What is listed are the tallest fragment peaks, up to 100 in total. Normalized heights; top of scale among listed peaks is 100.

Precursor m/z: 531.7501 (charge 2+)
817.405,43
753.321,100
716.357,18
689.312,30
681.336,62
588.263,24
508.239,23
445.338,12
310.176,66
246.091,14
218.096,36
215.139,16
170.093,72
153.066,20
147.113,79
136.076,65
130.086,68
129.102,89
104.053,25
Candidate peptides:
1) NMTAVVDYK + a sodium ion in place of a proton (+21.982 Da) (site open), 90%
Ion assignments: 753.321 -> b7 | 129.102 -> y1-H2O | 147.113 -> y1 | 130.086 -> y1-NH3 | 310.176 -> y2 | 136.076 -> imm. Y | 817.405 -> y7 | 218.096 -> a2 | 104.053 -> imm. M | 716.357 -> y6 | 246.091 -> b2

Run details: Proteolysis: trypsin. MS instrument: Q Exactive.